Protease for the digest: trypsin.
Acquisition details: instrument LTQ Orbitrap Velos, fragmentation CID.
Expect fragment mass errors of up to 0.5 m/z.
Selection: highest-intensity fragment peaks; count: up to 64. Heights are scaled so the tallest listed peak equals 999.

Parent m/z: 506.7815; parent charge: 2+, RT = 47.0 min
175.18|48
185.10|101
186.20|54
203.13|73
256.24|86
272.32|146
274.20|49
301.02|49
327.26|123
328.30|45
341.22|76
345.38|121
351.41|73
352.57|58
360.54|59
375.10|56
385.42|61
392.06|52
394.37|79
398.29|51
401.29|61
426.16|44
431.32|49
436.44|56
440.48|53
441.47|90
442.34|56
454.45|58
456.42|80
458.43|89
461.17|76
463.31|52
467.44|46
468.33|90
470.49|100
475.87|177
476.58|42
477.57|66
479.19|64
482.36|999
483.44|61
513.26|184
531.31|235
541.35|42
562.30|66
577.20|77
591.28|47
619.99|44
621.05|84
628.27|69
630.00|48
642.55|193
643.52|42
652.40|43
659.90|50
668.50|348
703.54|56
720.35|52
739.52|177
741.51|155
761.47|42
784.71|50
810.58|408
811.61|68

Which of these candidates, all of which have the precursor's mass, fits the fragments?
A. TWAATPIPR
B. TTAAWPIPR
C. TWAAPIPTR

Best fit: B
Matched b and y ions: 9 for A, 14 for B and 3 for C.

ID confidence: 99%
Peaks accounted for:
mz,ion
185.10,b2-H2O
203.13,b2
256.24,b3-H2O
272.32,y2
274.20,b3
327.26,b4-H2O
345.38,b4
385.42,y3
482.36,y4
483.44,y4 iso1
513.26,b5-H2O
531.31,b5
668.50,y5
739.52,y6
741.51,b7
810.58,y7
811.61,y7 iso1